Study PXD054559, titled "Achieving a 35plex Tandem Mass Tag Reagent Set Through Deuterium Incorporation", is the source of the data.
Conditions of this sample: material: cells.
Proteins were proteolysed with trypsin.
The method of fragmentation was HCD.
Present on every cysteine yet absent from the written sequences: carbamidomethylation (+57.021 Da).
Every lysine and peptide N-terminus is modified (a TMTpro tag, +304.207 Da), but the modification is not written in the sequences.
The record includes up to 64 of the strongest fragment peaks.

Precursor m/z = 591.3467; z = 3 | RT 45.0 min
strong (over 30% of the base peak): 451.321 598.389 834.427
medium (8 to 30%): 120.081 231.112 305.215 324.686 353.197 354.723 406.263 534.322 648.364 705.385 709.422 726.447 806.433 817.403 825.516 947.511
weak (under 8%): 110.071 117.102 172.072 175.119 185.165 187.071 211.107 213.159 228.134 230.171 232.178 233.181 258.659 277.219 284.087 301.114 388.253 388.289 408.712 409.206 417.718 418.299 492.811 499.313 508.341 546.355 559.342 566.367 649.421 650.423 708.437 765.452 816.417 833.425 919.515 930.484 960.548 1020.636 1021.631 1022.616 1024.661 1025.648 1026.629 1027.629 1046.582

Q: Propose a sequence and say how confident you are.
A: {"TQNGEIVQFK": "99%"}

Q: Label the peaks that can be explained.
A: b5 at 834.427, y1 at 451.321, y2 at 598.389, b4 at 705.385, b6 at 947.511, y3 at 726.447, b2 at 534.322, a5 at 806.433, b1 at 406.263, y3-NH3 at 709.422, b3 at 648.364, imm. F at 120.081, y4 at 825.516, intact tag at 305.215, b5-NH3 at 817.403, internal GE at 187.071, y3-H2O at 708.437, internal VQ at 228.134, a6 at 919.515, internal IV-CO at 185.165, b7 at 1046.582, internal IV at 213.159, internal NG at 172.072, internal NGE at 301.114, b6-NH3 at 930.484, b5-H2O at 816.417

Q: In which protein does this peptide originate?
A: Disco-interacting protein 2 homolog B (DIP2B, Q9P265), residues 471 to 480.

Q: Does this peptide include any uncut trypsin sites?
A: No site was missed.

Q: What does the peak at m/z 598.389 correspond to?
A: The peak at m/z 598.389 is y2: the last 2 residues (FK), charge 1+.